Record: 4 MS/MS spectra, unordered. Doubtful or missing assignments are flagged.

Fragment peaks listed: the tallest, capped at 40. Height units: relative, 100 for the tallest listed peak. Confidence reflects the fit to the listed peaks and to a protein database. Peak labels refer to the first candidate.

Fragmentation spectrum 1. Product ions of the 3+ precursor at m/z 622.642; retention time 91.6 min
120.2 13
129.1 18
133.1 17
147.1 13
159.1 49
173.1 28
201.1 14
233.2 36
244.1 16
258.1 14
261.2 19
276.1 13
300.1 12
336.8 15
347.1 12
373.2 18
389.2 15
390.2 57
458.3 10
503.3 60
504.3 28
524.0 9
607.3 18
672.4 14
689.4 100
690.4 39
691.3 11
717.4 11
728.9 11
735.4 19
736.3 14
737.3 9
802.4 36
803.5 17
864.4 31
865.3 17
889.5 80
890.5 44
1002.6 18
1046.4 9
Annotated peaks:
147.1,y_1 +K
276.1,y_2 +E
390.2,y_3 +N
503.3,y_4 +I
689.4,y_5 +W
802.4,y_6 +L
889.5,y_7 +S
1002.6,y_8 +L
261.2,b_2 +FL
389.2,b_3 +Q
607.3,b_5 +DC
735.4,b_6 +Q
864.4,b_7 +E
129.1,y_1-H2O
258.1,y_2-H2O
373.2,y_3-NH3
672.4,y_5-NH3
1046.4,b_9-H2O
524.0,b_9-H2O++
233.2,a_2
159.1,imm. W
690.4,y_5 iso1
865.3,b_7 iso1
890.5,y_7 iso1
Ranking:
1. FLQDCQELSLWINEK, probability 99%
Chemical formula: C84H128N20O26S | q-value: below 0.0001

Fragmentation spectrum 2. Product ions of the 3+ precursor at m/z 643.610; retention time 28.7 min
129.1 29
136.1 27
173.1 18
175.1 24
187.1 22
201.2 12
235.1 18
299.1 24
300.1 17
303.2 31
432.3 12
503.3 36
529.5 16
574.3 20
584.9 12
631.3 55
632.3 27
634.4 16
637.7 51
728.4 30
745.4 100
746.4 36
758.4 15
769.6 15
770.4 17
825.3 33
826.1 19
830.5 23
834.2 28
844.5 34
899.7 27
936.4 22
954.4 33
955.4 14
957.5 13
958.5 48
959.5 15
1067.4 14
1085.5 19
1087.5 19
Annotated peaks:
175.1,y_1 +R
303.2,y_2 +Q
432.3,y_3 +E
503.3,y_4 +A
574.3,y_5 +A
631.3,y_6 +G
745.4,y_7 +N
844.5,y_8 +V
825.3,b_8
954.4,b_9 +E
1085.5,b_10 +M
728.4,y_7-NH3
957.5,y_9-H2O
1087.5,y_10-NH3
201.2,b_2-H2O
936.4,b_9-H2O
1067.4,b_10-H2O
637.7,prec-H2O+++
632.3,y_6 iso1
746.4,y_7 iso1
826.1,b_8 iso1
955.4,b_9 iso1
Ranking:
1. M[+15.9949]AGTMETSEMVNGAAEQR, probability 50%
2. MAGTM[+15.9949]ETSEMVNGAAEQR, probability 45%
The site of the modification is ambiguous.

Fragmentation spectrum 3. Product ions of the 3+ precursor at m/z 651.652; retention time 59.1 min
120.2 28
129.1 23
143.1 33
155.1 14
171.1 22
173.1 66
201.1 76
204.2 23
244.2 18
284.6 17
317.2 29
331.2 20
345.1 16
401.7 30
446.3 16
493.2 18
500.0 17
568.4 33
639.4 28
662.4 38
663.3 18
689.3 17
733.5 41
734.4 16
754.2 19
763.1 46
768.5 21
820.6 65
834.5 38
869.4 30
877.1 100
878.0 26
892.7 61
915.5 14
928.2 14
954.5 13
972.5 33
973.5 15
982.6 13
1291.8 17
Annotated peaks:
204.2,y_2 +GK
317.2,y_3 +L
446.3,y_4 +E
662.4,y_6 +CI
733.5,y_7 +A
834.5,y_8 +T
763.1,y_14++
820.6,y_15++ +D
877.1,y_16++ +I
201.1,b_2 +AE
972.5,b_9
129.1,y_1-H2O
954.5,b_9-H2O
173.1,a_2
754.2,y_14-H2O++ or b_14++
120.2,imm. F
663.3,y_6 iso1
734.4,y_7 iso1
973.5,b_9 iso1
Ranking:
1. AEIDARNDSFTACIELGK, probability 99%
Chemical formula: C82H133N23O30S | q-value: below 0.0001

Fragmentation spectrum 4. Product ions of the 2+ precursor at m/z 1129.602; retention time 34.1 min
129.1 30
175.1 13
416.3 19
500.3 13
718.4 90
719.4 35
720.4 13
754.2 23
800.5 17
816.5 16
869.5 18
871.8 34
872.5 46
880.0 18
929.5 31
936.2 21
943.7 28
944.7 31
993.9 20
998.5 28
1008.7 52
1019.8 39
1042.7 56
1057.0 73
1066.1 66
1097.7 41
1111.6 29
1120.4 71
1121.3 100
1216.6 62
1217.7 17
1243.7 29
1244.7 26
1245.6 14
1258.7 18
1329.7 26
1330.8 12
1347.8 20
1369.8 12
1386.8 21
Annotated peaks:
416.3,y_4
872.5,y_8
1216.6,y_11 +SEK
1329.7,y_12 +I
880.0,y_16++
944.7,y_17++ +E
1008.7,y_18++ +K
500.3,b_4
816.5,b_7 +GMQ
929.5,b_8 +L
1042.7,b_9 +I
1258.7,b_11 +SE
1386.8,b_12 +K
129.1,y_1-H2O
1369.8,b_12-NH3
1111.6,b_10-H2O or y_10-H2O
1120.4,prec-H2O++
1217.7,y_11 iso1
1330.8,y_12 iso1
Ranking:
1. IEKEGMQLISEKPETEAVVK, probability 99%
Chemical formula: C98H168N24O34S | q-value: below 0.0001

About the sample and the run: The sample is from Mus musculus. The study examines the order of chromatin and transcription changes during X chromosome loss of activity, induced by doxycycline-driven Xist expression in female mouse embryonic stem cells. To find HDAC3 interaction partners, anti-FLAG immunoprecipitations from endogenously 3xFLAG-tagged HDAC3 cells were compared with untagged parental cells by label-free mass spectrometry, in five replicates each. The protein sample was treated with trypsin for digestion. MS2 spectra: HCD, acquired on Orbitrap Fusion. The fragment scans are low resolution (about ±0.5 m/z).